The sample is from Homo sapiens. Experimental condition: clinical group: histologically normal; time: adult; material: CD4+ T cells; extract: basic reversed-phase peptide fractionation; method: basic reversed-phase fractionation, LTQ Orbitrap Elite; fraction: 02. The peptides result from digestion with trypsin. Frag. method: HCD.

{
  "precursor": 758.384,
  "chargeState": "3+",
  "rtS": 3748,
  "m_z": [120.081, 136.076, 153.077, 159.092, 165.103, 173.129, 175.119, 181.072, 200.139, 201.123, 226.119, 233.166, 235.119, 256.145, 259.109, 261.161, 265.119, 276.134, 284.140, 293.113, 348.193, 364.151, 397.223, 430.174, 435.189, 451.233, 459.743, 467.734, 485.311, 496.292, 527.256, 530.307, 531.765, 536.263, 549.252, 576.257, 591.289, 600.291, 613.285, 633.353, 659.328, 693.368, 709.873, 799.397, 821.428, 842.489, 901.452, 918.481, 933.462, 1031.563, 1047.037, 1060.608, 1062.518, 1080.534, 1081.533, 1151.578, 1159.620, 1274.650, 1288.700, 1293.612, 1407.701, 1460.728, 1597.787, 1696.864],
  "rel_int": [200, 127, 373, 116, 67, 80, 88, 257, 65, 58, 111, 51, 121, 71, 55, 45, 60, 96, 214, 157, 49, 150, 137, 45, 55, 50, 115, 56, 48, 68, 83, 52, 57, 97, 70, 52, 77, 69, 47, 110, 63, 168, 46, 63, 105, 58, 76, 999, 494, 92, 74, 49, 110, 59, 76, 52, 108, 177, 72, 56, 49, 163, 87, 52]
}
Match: [Carbamyl]-HPWIVHWDQLPQYQLNR
Assignment confidence: 0.99
Next best: none
PTMs: carbamylation on the N-terminus
Formula: C106H149N31O26
Explained intensity: 57%
Order not fixed by the main ion series: P2-I4, Q14-N16
Explained peaks:
175.119 y_1+
530.307 y_4+
693.368 y_5+
821.428 y_6+
918.481 y_7+
459.743 y_7++
1031.563 y_8+
1159.620 y_9+
1274.650 y_10+
1460.728 y_11+
1597.787 y_12+
799.397 y_12++
1696.864 y_13+
1047.037 y_16++
181.072 b_1+
901.452 y_7-NH3+
451.233 y_7-NH3++
613.285 b_9-NH3++
153.077 a_1+
226.119 internal PQ
256.145 internal PW-CO
284.140 internal PW
397.223 internal PWI
430.174 internal WDQ
496.292 internal PWIV
633.353 internal PWIVH
136.076 Y immonium
159.092 W immonium